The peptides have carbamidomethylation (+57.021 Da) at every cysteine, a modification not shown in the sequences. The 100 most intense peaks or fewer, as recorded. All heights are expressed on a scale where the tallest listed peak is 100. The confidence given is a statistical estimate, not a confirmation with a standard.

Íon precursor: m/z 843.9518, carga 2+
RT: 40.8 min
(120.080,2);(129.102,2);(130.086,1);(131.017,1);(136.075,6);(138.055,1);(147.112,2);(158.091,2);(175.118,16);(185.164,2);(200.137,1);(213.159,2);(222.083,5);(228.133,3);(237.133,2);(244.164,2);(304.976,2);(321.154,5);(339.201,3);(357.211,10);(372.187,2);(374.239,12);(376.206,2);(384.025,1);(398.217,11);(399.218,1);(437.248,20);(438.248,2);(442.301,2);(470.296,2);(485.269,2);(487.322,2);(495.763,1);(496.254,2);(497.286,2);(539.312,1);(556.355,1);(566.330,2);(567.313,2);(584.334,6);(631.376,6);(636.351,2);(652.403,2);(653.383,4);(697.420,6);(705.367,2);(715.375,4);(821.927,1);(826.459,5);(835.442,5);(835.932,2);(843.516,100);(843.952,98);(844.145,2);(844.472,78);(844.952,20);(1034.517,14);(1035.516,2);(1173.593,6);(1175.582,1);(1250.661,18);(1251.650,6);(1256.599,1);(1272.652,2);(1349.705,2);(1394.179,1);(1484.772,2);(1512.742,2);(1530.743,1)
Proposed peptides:
  LFHVRPVTQGDVYR, 0.90
PTMs: none
Mass error: -6.6 ppm
Intensity explained: 41%
Bonds covered: 6 of 13
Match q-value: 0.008
From protein: Rho-associated protein kinase 1 (Rock1, P70335)
Order not fixed by the main ion series: L1-H3, P6-D11
Fragment assignments:
120.080	immonium F
136.075	immonium Y
158.091	y1-NH3
175.118	y1
237.133	HV internal
321.154	y2-NH3
398.217	b3
399.218	b3 iso1
437.248	y3
438.248	y3 iso1
497.286	b4
636.351	b5-NH3
653.383	b5
705.367	y12-NH3++
835.442	parent-NH3++
843.952	parent++
1034.517	y9
1035.516	y9 iso1
1173.593	y10-NH3
1250.661	b11
1272.652	y11-NH3
1349.705	b12

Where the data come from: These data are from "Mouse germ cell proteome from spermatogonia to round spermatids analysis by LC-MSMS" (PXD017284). Sample organism: Mus musculus. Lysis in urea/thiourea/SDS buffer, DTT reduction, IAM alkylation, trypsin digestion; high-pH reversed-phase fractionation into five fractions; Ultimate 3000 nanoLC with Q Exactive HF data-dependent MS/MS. Recorded for this sample: material: male germ cells; fraction: fraction 5. Cleavage enzyme: trypsin. Precursors were fragmented using HCD; instrument: Q Exactive HF.